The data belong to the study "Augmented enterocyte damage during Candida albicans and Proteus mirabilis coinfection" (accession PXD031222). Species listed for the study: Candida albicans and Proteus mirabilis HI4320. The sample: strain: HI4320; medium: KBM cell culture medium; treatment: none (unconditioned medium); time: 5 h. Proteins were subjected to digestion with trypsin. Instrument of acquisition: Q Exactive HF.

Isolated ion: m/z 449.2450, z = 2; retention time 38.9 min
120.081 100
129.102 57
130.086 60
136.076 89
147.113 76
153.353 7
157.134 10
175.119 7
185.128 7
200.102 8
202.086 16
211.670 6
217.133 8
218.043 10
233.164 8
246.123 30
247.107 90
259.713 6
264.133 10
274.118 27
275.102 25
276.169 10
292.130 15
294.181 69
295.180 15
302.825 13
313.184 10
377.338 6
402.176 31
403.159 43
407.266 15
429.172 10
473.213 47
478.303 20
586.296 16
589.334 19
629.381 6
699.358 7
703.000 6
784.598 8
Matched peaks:
y1 +K: 147.113
y2 +F: 294.181
y3 +L: 407.266
y4 +A: 478.303
b2 +QY: 292.130
y1-H2O: 129.102
y1-NH3: 130.086
y2-H2O: 276.169
y5-NH3: 589.334
b2-H2O: 274.118
b2-NH3: 275.102
b3-H2O: 402.176
b3-NH3: 403.159
b4-H2O: 473.213
b5-H2O: 586.296
a2: 264.133
int. AL-CO: 157.134
int. AL: 185.128
int. QA: 200.102
Imm-F: 120.081
Imm-Y: 136.076
Candidates, best first: {"QYQALFK": 0.98}
Elemental formula: C43H64N10O11
Calculated mass: 896.4756 Da
Error: -0.2 ppm
Bonds covered: 5 of 6
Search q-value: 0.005
Observed mass: 896.475 Da
Order taken from the database: Q1-Y2